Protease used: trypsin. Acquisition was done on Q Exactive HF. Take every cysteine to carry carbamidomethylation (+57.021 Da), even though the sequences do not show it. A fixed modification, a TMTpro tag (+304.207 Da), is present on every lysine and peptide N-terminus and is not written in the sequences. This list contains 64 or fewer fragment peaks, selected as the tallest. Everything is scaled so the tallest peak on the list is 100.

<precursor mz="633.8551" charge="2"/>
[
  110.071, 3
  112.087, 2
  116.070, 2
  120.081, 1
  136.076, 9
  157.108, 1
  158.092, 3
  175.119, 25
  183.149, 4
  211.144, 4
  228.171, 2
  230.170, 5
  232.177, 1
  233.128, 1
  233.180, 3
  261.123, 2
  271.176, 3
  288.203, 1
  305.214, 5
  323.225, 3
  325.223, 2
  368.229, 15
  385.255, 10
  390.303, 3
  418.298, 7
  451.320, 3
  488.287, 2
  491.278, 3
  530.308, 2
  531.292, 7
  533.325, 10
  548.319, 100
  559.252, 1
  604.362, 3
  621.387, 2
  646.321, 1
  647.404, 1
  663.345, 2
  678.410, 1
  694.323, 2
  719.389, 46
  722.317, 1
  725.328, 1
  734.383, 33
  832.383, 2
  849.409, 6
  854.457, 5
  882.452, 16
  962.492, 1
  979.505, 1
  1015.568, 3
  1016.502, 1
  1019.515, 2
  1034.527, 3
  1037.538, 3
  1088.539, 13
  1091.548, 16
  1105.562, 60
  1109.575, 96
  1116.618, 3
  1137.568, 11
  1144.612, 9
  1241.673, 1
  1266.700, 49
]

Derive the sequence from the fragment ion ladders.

Since the precursor at m/z 633.8551 has charge 2+, its neutral mass is 1265.696 Da.

y series, read from the C-terminus, beginning at water plus a proton (19.018):
y1 175.119: +156.101 = R
y2 288.203: +113.084 = L/I
y3 385.255: +97.052 = P
y4 548.319: +163.064 = Y
y5 663.345: +115.026 = D
y6 734.383: +71.038 = A
y7 849.409: +115.026 = D
From the final y ion to the full peptide (MH+): 417.29 = L/I with the terminal +304.21

We read the b series from the N-terminus, starting from a proton (1.007):
b1 418.298: +417.291 = L/I with the terminal +304.21
b2 533.325: +115.027 = D
b3 604.362: +71.037 = A
b4 719.389: +115.027 = D
b5 882.452: +163.063 = Y
b6 979.505: +97.053 = P
Last b ion to whole peptide (MH+, less water): 269.19 = perhaps L/I + R (order unknown)

Calculated mass 1265.694 Da; matched peptide LDADYPLR. Caveat: nothing in these steps tells L from I.

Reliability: 99%
Fragment matches: 175.119 y1; 288.203 y2; 385.255 y3; 548.319 y4; 663.345 y5; 734.383 y6; 849.409 y7; 418.298 b1; 533.325 b2; 604.362 b3; 719.389 b4; 882.452 b5; 979.505 b6; 157.108 y1-H2O; 158.092 y1-NH3; 271.176 y2-NH3; 368.229 y3-NH3; 530.308 y4-H2O; 531.292 y4-NH3; 646.321 y5-NH3; 832.383 y7-NH3; 390.303 a1; 854.457 a5; 1266.700 prec; 183.149 internal PL-CO; 211.144 internal PL; 233.128 internal YP-CO; 261.123 internal YP; 112.087 immonium R-NH3; 136.076 immonium Y; 305.214 intact tag